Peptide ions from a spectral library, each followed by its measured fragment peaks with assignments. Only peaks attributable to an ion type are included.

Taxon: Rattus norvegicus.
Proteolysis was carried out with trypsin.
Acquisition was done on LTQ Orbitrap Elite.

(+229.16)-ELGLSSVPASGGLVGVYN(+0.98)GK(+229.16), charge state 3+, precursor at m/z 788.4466
x 915.536 | height 100 | annotation b(7)
x 433.297 | height 83 | annotation y(2)
x 867.477 | height 82 | annotation y(6)
x 711.386 | height 59 | annotation y(4)
x 816.466 | height 58 | annotation b(6)
x 230.170 | height 55 | annotation whole tag
x 548.324 | height 42 | annotation y(3)
x 798.457 | height 39 | annotation b(6)-H2O
x 370.172 | height 33 | annotation int PASGG
x 897.526 | height 32 | annotation b(7)-H2O
x 376.276 | height 32 | annotation y(1)
x 136.075 | height 30 | annotation imm Y
x 729.437 | height 23 | annotation b(5)
x 359.213 | height 22 | annotation b(1)
x 529.322 | height 19 | annotation b(3)
x 169.097 | height 18 | annotation int PA
x 472.301 | height 17 | annotation b(2)
Estimated confidence: 99%